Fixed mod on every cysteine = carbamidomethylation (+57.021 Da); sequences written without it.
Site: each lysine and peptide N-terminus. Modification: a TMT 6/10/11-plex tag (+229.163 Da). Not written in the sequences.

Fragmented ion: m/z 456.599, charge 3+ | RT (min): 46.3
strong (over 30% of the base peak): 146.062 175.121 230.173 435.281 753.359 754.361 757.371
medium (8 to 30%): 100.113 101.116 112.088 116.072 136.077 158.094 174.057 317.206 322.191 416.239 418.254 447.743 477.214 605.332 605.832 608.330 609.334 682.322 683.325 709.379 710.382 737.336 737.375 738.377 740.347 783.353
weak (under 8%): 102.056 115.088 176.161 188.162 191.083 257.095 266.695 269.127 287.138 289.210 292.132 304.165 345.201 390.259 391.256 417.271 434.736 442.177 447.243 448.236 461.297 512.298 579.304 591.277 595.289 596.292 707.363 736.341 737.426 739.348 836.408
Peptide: DAYQEKR - 95%
Chemical formula: C54[13C]8H100N14[15N]2O18
Monoisotopic mass: 1366.7611 Da
Bonds covered: 6 of 6
Taxon: Desulfitobacterium hafniense
Neutral mass: 1366.775 Da
Order not shown by the fragments: none
What each peak is: {"102.06": "E immonium", "112.09": "R-NH3 immonium", "136.08": "Y immonium", "158.09": "y1-NH3+", "175.12": "y1+", "230.17": "intact tag", "266.70": "y2++", "317.21": "a1+", "345.20": "b1+", "416.24": "b2+", "512.30": "y6++", "579.30": "b3+", "707.36": "b4+", "836.41": "b5+"}

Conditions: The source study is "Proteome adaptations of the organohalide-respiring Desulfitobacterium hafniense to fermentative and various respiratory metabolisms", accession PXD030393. The sample was sourced from Desulfitobacterium hafniense DCB-2. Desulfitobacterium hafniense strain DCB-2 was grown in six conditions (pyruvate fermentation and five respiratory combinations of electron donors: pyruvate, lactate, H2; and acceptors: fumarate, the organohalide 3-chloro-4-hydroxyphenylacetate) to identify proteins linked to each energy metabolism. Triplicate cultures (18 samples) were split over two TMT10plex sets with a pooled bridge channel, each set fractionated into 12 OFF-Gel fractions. Conditions of this sample: strain: DCB-2; material: cells; extract: OFF-Gel peptide fraction; fraction: 07. The sample was digested using trypsin. Instrument and fragmentation method: Orbitrap Fusion Lumos, HCD.